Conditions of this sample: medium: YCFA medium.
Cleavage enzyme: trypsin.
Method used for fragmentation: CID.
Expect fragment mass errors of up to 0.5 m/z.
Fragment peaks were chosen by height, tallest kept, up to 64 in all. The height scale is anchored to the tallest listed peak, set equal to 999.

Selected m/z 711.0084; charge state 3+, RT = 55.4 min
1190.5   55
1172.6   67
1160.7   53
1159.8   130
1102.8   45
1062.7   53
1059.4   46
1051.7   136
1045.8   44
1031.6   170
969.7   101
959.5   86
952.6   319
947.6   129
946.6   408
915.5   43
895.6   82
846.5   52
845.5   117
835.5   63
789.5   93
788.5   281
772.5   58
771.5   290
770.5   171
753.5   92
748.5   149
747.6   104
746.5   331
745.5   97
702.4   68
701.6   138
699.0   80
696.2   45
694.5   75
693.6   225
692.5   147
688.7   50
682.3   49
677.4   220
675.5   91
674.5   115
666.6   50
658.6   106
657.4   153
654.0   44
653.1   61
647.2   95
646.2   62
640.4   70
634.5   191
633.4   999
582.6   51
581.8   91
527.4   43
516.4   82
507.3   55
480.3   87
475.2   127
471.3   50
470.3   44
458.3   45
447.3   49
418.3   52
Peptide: ANNADVTIAVMPVPM[+15.9949]EEASR (prob. 60%)
Precursor neutral mass: 2130.003 Da
Peak annotations: {"418.3": "y7²⁺", "516.4": "y9²⁺", "581.8": "y10²⁺", "969.7": "b10", "1031.6": "y9"}